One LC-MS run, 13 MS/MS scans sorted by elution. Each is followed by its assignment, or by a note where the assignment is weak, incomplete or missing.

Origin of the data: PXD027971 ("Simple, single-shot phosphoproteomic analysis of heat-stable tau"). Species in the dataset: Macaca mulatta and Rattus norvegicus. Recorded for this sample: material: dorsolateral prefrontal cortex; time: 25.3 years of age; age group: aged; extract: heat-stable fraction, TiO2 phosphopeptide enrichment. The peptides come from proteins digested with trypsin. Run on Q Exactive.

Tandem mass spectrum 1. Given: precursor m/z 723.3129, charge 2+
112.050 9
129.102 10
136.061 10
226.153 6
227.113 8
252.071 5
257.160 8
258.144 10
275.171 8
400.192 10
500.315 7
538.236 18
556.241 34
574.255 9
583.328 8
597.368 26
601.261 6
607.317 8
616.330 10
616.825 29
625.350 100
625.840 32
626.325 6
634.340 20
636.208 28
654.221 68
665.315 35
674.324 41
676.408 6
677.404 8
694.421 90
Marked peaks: 275.171 is y2 +QK | 500.315 is y4 +PK | 597.368 is y5 +P | 694.421 is y6 +P | 129.102 is y1-H2O | 257.160 is y2-H2O | 258.144 is y2-NH3 | 677.404 is y6-NH3 | 227.113 is b2-NH3 | 400.192 is b4-H3PO4 | 654.221 is b6-H3PO4 | 601.261 is b11-H3PO4++ | 674.324 is parent-H3PO4++ | 226.153 is internal PK
Likeliest peptide: SRSS[Phospho]SS[Phospho]PPPKQK
Est. probability: 35%
Close rivals: SRS[Phospho]SSS[Phospho]PPPKQK (prob. 25%); S[Phospho]RSSSS[Phospho]PPPKQK (prob. 15%); SRSSS[Phospho]S[Phospho]PPPKQK (prob. 15%)
The fragments leave the site open.

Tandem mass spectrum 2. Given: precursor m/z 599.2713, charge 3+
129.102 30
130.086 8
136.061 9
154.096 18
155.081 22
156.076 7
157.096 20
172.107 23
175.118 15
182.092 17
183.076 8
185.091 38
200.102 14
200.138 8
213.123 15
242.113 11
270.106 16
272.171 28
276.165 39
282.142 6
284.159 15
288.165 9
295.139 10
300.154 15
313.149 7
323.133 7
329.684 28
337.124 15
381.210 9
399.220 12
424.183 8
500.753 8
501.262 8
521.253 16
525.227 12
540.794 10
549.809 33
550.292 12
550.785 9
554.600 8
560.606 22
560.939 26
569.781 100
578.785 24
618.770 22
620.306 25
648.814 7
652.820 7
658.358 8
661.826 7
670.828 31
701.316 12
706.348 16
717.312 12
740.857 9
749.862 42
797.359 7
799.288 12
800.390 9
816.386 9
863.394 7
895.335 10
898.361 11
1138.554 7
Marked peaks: 175.118 is y1 +R | 276.165 is y2 +T | 658.358 is y5 +PRE | 329.684 is y5++ | 618.770 is y10++ | 200.102 is b2 +QA | 521.253 is y9-H3PO4++ | 1138.554 is y10-H3PO4 | 569.781 is y10-H3PO4++ | 620.306 is y11-H3PO4++ | 670.828 is y12-H3PO4++ | 706.348 is y13-H3PO4++ | 749.862 is y14-H3PO4++ | 182.092 is b2-H2O | 183.076 is b2-NH3 | 270.106 is b3-NH3 | 172.107 is a2 | 155.081 is internal PG | 282.142 is internal TTP-H2O | 300.154 is internal TTP
Likeliest peptide: QASATTPGQES[Phospho]PRETR
Est. probability: 99%
Molecular formula: C68H115N24O31P
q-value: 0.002

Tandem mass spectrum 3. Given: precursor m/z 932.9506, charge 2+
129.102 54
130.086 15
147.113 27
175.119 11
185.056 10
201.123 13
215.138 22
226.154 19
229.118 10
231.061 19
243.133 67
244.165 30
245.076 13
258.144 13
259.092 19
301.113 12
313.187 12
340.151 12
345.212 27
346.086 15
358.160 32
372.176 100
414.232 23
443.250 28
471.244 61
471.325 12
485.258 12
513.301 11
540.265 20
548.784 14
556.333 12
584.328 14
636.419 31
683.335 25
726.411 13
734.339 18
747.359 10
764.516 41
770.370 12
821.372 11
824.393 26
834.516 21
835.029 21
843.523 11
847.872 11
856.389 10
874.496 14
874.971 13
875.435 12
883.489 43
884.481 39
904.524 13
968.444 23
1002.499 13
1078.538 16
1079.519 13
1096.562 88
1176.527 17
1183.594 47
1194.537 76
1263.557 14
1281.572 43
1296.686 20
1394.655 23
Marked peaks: 147.113 is y1 +K | 345.212 is y3 +PT | 824.393 is y7 | 968.444 is y9 +GS | 1194.537 is y11 +PE | 1281.572 is y12 +S | 1394.655 is y13 +L | 747.359 is y14++ +V | 243.133 is b2 +IE | 372.176 is b3 +E | 471.244 is b4 +V | 584.328 is b5 +L | 129.102 is y1-H2O | 130.086 is y1-NH3 | 414.232 is y4-H3PO4 | 726.411 is y7-H3PO4 | 1096.562 is y11-H3PO4 | 1176.527 is y11-H2O | 548.784 is y11-H3PO4++ | 1183.594 is y12-H3PO4 | 1263.557 is y12-H2O | 1296.686 is y13-H3PO4 | 215.138 is a2 | 443.250 is a4 | 556.333 is a5 | 201.123 is internal LS | 229.118 is internal EV | 259.092 is internal EE | 313.187 is internal PSK | 340.151 is internal EEV-H2O | 358.160 is internal EEV
Likeliest peptide: IEEVLSPEGSPSKS[Phospho]PTK
Est. probability: 95%
Molecular formula: C77H130N19O32P
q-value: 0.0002

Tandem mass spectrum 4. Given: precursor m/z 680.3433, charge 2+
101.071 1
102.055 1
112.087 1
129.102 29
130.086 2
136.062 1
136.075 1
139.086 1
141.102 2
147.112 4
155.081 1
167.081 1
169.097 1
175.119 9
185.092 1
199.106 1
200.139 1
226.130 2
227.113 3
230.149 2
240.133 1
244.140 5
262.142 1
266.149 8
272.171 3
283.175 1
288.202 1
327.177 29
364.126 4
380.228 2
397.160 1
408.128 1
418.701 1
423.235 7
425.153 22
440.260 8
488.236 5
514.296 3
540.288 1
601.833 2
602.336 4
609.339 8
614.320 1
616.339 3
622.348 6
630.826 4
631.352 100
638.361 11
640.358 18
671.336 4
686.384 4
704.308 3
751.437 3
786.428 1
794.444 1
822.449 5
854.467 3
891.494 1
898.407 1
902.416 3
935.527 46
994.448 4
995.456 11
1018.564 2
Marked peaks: 175.119 is y1 +R | 440.260 is y4 +PPA | 638.361 is y6 +PT | 751.437 is y7 +L | 935.527 is y9 +PS | 244.140 is b2 +SR | 425.153 is b3 +T[Phospho] | 423.235 is y4-NH3 | 1018.564 is y10-H3PO4 | 226.130 is b2-H2O | 227.113 is b2-NH3 | 327.177 is b3-H3PO4 | 408.128 is b3-NH3 | 704.308 is b6-H2O | 822.449 is b8-H3PO4 | 902.416 is b8-H2O | 397.160 is a3 | 631.352 is parent-H3PO4++ | 671.336 is parent-H2O++ | 141.102 is internal PA-CO | 167.081 is internal PS-H2O | 169.097 is internal PA | 185.092 is internal PS | 199.106 is internal PT | 266.149 is internal PPA | 112.087 is R-NH3 immonium
Likeliest peptide: SRT[Phospho]PSLPTPPAR
Est. probability: 99%
Molecular formula: C55H95N18O20P
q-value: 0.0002

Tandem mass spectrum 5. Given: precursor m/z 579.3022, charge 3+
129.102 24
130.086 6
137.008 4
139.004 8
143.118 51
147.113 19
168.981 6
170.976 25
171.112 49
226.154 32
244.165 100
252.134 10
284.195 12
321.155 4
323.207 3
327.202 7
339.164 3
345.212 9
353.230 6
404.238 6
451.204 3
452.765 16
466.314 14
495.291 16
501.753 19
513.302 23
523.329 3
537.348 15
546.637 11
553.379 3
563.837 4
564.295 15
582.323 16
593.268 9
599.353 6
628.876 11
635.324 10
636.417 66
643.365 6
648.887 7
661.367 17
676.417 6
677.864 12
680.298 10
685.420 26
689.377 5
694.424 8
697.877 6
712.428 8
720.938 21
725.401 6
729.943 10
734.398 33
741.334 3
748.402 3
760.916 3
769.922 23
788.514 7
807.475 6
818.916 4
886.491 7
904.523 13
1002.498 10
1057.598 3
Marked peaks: 147.113 is y1 +K | 244.165 is y2 +P | 345.212 is y3 +T | 513.302 is y5 +PA | 680.298 is y6 +S[Phospho] | 1002.498 is y9 +PPK | 501.753 is y9++ | 818.916 is y14++ | 171.112 is b2 +VA | 284.195 is b3 +I | 553.379 is b5 +IR | 734.398 is b6 +T[Phospho] | 129.102 is y1-H2O | 130.086 is y1-NH3 | 226.154 is y2-H2O | 327.202 is y3-H2O | 495.291 is y5-H2O | 582.323 is y6-H3PO4 | 807.475 is y8-H3PO4 | 404.238 is y8-H3PO4++ | 904.523 is y9-H3PO4 | 452.765 is y9-H3PO4++ | 677.864 is y12-H3PO4++ | 769.922 is y14-H3PO4++ | 636.417 is b6-H3PO4 | 697.877 is b13-H3PO4++ | 143.118 is a2 | 546.637 is parent-H3PO4+++ | 323.207 is internal PPK | 451.204 is internal IRT[Phospho]
Likeliest peptide: VAIIRT[Phospho]PPKS[Phospho]PATPK
Est. probability: 50%
Close rivals: VAIIRT[Phospho]PPKSPAT[Phospho]PK (prob. 45%)
The fragments leave the site open.

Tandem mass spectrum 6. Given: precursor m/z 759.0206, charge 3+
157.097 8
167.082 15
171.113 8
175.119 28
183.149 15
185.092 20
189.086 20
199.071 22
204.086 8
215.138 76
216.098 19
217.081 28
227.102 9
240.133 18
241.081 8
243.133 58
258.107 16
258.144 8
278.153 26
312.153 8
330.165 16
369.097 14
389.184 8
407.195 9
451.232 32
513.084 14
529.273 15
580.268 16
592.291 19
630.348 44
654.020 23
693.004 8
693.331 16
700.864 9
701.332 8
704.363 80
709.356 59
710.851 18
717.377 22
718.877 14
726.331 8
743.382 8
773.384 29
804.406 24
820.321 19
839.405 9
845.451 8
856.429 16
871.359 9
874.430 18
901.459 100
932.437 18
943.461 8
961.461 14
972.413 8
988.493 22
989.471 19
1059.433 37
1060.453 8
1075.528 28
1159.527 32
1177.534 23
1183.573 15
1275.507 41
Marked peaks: 630.348 is y6 | 717.377 is y7 +S | 804.406 is y8 +S | 901.459 is y9 +P | 451.232 is y9++ | 988.493 is y10 +S | 1075.528 is y11 +S | 171.113 is b2 +GL | 258.144 is y5-H2O++ | 701.332 is y14-H3PO4++ | 845.451 is b8-H3PO4
Likeliest peptide: GLKKDSFS[Phospho]QESSPSSPSDLAK
Est. probability: 60%
Close rivals: GLKKDS[Phospho]FSQESSPSSPSDLAK (prob. 25%); something unlisted (prob. 15%)
The fragments leave the site open.

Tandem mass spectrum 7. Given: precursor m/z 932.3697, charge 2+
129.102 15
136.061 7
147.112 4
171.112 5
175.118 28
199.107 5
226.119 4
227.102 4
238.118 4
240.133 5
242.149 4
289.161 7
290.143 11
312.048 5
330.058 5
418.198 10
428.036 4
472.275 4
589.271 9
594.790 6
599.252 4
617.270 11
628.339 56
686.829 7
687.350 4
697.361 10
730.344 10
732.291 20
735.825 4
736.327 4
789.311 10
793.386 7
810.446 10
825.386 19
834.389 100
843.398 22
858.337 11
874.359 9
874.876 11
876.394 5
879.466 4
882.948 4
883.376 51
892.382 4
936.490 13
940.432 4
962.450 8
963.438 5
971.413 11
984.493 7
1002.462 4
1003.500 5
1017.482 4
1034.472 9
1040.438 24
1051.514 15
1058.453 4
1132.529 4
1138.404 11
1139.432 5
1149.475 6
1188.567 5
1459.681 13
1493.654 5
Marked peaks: 175.118 is y1 +R | 290.143 is y2 +D | 418.198 is y3 +Q | 628.339 is y5 +PL | 617.270 is b6 | 732.291 is b7 +D | 789.311 is b8 +G | 697.361 is y6-H3PO4 | 810.446 is y7-H3PO4 | 1034.472 is y9-H3PO4 | 1149.475 is y10-H3PO4 | 735.825 is y13-H3PO4++ | 599.252 is b6-H2O | 858.337 is b9-H3PO4 | 971.413 is b10-H3PO4 | 1138.404 is b11-H3PO4 | 589.271 is a6 | 883.376 is parent-H3PO4++ | 736.327 is y13-H3PO4++ iso1
Likeliest peptide: [Gln->pyro-Glu]-QPSPSHDGS[Phospho]LS[Phospho]PLQDR
Est. probability: 99%
Molecular formula: C71H112N22O33P2
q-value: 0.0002

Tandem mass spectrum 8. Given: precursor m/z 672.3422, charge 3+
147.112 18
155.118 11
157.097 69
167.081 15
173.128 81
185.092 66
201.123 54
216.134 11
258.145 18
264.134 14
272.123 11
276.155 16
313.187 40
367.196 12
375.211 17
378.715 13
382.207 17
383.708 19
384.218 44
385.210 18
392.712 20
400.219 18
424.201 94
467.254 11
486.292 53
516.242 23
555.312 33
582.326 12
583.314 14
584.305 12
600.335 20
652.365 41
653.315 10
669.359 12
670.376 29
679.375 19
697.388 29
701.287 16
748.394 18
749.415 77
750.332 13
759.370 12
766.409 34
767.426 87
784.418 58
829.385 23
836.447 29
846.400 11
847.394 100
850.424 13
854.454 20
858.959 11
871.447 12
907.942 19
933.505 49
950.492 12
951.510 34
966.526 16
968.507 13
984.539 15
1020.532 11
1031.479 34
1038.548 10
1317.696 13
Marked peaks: 147.112 is y1 +K | 276.155 is y2 +E | 486.292 is y4 +PL | 847.394 is y7 +PPS[Phospho] | 424.201 is y7++ | 1031.479 is y9 +PS | 516.242 is y9++ | 907.942 is y17++ | 201.123 is b2 +LS | 385.210 is b4 +PS | 600.335 is b6 +KS | 697.388 is b7 +P | 784.418 is b8 +S | 392.712 is b8++ | 984.539 is b10 +LS | 258.145 is y2-H2O | 555.312 is y5-H3PO4 | 652.365 is y6-H3PO4 | 749.415 is y7-H3PO4 | 829.385 is y7-H2O | 375.211 is y7-H3PO4++ | 836.447 is y8-H3PO4 | 933.505 is y9-H3PO4 | 467.254 is y9-H3PO4++ | 1020.532 is y10-H3PO4 | 1317.696 is y13-H3PO4 | 850.424 is y16-H2O++ | 858.959 is y17-H3PO4++ | 367.196 is b4-H2O | 582.326 is b6-H2O | 679.375 is b7-H2O | 766.409 is b8-H2O | 383.708 is b8-H2O++ | 966.526 is b10-H2O | 173.128 is a2 | 157.097 is internal SP-CO | 167.081 is internal SP-H2O | 185.092 is internal SP | 216.134 is internal SK | 272.123 is internal SPS | 313.187 is internal PSK | 400.219 is internal SPSK | 584.305 is internal PSKSPS | 701.287 is internal PPS[Phospho]PLE
Likeliest peptide: LSPSKSPSLSPSPPS[Phospho]PLEK
Est. probability: 99%
Molecular formula: C86H144N21O32P

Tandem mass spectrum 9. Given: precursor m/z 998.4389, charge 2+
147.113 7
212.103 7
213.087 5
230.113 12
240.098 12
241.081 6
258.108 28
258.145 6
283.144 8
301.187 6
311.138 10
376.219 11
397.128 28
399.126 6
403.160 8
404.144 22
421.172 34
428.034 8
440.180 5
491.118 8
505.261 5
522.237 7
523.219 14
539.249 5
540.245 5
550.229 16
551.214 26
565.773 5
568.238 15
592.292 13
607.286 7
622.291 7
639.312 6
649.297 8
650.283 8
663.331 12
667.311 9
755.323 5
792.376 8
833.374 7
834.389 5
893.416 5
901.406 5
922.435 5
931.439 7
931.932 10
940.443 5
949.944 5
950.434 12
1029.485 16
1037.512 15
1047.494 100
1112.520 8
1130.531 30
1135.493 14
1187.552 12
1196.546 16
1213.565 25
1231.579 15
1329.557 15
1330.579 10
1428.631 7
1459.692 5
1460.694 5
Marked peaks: 147.113 is y1 +K | 376.219 is y3 +TQ | 505.261 is y4 +E | 592.292 is y5 +S | 663.331 is y6 +A | 792.376 is y7 +E | 893.416 is y8 +T | 950.434 is y9 +G | 1047.494 is y10 +P | 1329.557 is y12 +TT[Phospho] | 1428.631 is y13 +V | 258.108 is b2 +QE | 421.172 is b3 +Y | 568.238 is b4 +F | 667.311 is b5 +V | 258.145 is y2-NH3 | 1029.485 is y10-H2O | 1130.531 is y11-H3PO4 | 565.773 is y11-H3PO4++ | 1231.579 is y12-H3PO4 | 240.098 is b2-H2O | 241.081 is b2-NH3 | 403.160 is b3-H2O | 404.144 is b3-NH3 | 550.229 is b4-H2O | 551.214 is b4-NH3 | 649.297 is b5-H2O | 650.283 is b5-NH3 | 230.113 is a2 | 540.245 is a4 | 639.312 is a5 | 283.144 is internal YF-CO | 311.138 is internal YF | 440.180 is internal EYF | 539.249 is internal EYFV
Likeliest peptide: QEYFVTT[Phospho]PGTEASETQK
Est. probability: 90%
Molecular formula: C83H127N20O35P
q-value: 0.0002

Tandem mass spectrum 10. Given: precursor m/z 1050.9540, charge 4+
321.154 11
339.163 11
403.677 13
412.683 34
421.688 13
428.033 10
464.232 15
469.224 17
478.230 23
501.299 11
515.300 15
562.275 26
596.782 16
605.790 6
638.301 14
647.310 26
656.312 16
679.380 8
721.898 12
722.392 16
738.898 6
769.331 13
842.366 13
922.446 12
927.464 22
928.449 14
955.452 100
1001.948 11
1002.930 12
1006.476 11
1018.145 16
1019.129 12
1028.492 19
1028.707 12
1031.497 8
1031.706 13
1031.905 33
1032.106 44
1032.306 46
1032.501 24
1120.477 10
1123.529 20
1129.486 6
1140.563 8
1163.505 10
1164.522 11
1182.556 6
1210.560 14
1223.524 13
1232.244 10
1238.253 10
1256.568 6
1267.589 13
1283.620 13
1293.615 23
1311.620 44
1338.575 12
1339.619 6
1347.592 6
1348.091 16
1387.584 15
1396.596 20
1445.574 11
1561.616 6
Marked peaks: 515.300 is y4 | 769.331 is y6 +SS[Phospho] | 1445.574 is y26++ | 1120.477 is y31+++ | 842.366 is b8 | 421.688 is b8++ | 955.452 is b9 +L | 478.230 is b9++ | 562.275 is b11++ +PA | 1210.560 is b12 +S | 605.790 is b12++ | 1311.620 is b13 +T | 656.312 is b13++ | 1396.596 is y26-H3PO4++ | 412.683 is b8-H2O++ | 469.224 is b9-H2O++ | 596.782 is b12-H2O++ | 1293.615 is b13-H2O | 647.310 is b13-H2O++ | 1283.620 is a13
Likeliest peptide: SRGEHSSTLPASTPS[Phospho]YTSGTSPTSLSSLEEDSDSS[Phospho]PSRR
Est. probability: 15%
Close rivals: SRGEHSSTLPASTPSYTSGTS[Phospho]PTSLSSLEEDSDS[Phospho]SPSRR (prob. 10%); something unlisted (prob. 75%)
The fragments leave the site open.

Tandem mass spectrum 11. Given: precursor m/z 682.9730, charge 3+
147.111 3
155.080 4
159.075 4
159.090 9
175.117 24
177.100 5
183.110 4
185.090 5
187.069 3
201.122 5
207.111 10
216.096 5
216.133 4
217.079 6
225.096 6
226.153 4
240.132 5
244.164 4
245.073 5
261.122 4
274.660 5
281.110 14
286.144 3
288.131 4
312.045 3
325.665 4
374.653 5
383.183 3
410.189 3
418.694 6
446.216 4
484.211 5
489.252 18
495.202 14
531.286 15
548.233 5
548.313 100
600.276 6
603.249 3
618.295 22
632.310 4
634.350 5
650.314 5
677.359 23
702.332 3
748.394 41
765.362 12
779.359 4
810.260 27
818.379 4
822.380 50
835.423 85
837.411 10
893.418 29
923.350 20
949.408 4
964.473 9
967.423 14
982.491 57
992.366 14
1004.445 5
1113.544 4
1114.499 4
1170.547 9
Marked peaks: 175.117 is y1 +R | 548.313 is y4 +PYL | 274.660 is y4++ | 677.359 is y5 +E | 748.394 is y6 +A | 835.423 is y7 +S | 982.491 is y8 +F | 1113.544 is y9 +M | 1170.547 is y10 +G | 225.096 is b2 +HS | 177.100 is b3++ +K | 374.653 is b6++ +S[Phospho]ID | 531.286 is y4-NH3 | 964.473 is y8-H2O | 325.665 is b6-H3PO4++ | 779.359 is b7-H3PO4 | 418.694 is b8-H3PO4++ | 967.423 is b9-H3PO4 | 484.211 is b9-H3PO4++ | 1114.499 is b10-H3PO4 | 650.314 is parent-H3PO4+++ | 159.075 is internal SA | 187.069 is internal EG | 216.133 is internal SK | 217.079 is internal DE-CO | 245.073 is internal DE | 261.122 is internal PY
Likeliest peptide: HSKS[Phospho]IDEGMFSAEPYLR
Est. probability: 95%
Close rivals: HS[Phospho]KSIDEGMFSAEPYLR (prob. 5%)
The fragments leave the site open.
Molecular formula: C86H132N23O31PS
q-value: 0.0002

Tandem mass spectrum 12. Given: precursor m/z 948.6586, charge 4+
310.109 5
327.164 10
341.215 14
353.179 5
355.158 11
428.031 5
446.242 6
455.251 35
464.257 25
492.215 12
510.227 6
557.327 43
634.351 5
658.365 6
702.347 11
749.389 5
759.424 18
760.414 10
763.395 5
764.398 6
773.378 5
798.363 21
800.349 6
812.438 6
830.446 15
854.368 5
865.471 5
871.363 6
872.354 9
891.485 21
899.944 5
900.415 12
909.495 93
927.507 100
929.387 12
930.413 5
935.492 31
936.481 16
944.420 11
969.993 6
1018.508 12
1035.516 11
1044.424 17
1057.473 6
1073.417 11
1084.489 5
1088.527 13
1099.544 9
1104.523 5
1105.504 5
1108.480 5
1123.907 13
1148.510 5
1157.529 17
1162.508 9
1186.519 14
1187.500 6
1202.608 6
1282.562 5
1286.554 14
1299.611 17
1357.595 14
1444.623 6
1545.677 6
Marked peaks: 557.327 is y5 | 658.365 is y6 +T | 759.424 is y7 +T | 830.446 is y8 +A | 927.507 is y9 +P | 464.257 is y9++ | 310.109 is b3 +GHD | 800.349 is b7 | 871.363 is b8 +A | 1073.417 is b10 +SD | 1186.519 is b11 +I | 1299.611 is b12 +L | 812.438 is y8-H2O | 909.495 is y9-H2O | 455.251 is y9-H2O++ | 1187.500 is y22-H2O++ | 492.215 is b5-H3PO4 | 702.347 is b7-H3PO4 | 773.378 is b8-H3PO4 | 1088.527 is b11-H3PO4 | 944.420 is parent-NH3++++
Likeliest peptide: GHDLS[Phospho]PLASDILTNTS[Phospho]GSMDEGDDYLPATTPALEK
Est. probability: 20%
Close rivals: GHDLS[Phospho]PLASDILTNTSGS[Phospho]MDEGDDYLPATTPALEK (prob. 20%); GHDLS[Phospho]PLASDILT[Phospho]NTSGSMDEGDDYLPATTPALEK (prob. 15%); GHDLS[Phospho]PLASDILTNTSGSMDEGDDY[Phospho]LPATTPALEK (prob. 15%); something unlisted (prob. 30%)
The fragments leave the site open.

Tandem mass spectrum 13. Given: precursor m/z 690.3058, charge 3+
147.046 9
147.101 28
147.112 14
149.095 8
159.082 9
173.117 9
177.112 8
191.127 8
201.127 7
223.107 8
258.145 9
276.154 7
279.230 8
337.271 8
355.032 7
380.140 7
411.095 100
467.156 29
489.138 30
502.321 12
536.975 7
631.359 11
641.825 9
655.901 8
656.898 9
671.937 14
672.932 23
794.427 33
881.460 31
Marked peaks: 147.112 is y1 +K | 276.154 is y2 +E | 502.321 is y4 +II | 631.359 is y5 +E | 794.427 is y6 +Y | 881.460 is y7 +S | 258.145 is y2-H2O
Likeliest peptide: TTKT[Phospho]PEDGDYSYEIIEK
Est. probability: 60%
Close rivals: T[Phospho]TKTPEDGDYSYEIIEK (prob. 15%); TT[Phospho]KTPEDGDYSYEIIEK (prob. 10%)
The fragments leave the site open.